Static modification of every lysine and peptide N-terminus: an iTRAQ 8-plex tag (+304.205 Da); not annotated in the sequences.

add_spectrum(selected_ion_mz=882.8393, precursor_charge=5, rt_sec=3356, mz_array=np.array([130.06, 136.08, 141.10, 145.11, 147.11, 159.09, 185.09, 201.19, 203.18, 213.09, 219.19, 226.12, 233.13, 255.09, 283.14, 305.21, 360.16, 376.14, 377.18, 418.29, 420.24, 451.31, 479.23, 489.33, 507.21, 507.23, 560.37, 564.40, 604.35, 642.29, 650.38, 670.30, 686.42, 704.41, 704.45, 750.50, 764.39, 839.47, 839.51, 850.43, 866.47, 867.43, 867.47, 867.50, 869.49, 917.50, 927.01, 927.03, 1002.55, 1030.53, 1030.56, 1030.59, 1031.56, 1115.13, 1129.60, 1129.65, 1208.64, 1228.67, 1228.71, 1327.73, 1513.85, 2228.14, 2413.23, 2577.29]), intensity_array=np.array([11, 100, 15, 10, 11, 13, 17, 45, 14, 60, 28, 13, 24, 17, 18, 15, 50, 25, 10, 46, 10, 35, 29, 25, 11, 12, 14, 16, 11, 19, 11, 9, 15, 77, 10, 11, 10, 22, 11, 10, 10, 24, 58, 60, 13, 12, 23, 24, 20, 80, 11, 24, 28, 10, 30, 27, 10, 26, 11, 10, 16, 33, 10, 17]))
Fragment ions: imm. Y at 136.08 | imm. W at 159.09 | intact tag at 305.21 | int. PYD at 376.14 | b1 at 418.29 | y1 at 451.31 | b2 at 489.33 | b3 at 560.37 | y2 at 564.40 | b5-H2O at 686.42 | b5 at 704.41 | y3 at 750.50 | b6 at 867.50 | y12-H2O²⁺ at 869.49 | y13²⁺ at 927.01 | a7 at 1002.55 | b7 at 1030.56 | b8 at 1129.60 | y7-NH3 at 1129.65 | b9 at 1228.67 | b10 at 1327.73 | y10 at 1513.85 | y16 at 2228.14 | y19 at 2577.29
Shortlist:
#1 IAASGYYVVVPDFFYGEPYDPQNPNRPIGEWLK, 99%
Modifications: only the fixed ones; Formula: C195[13C]14H301N47[15N]2O56; Intensity explained: 45%; Bonds covered: 16 of 32; Observed mass: 4409.160 Da; Order not shown by the fragments: S4-G5, P11-F14, Y15-E17, P18-D20, P21-N23, P24-E30

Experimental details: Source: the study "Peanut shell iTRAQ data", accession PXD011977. Source organism: Arachis hypogaea. The proteins were cleaved with trypsin. The mass spectrometer used for acquisition was TripleTOF 5600.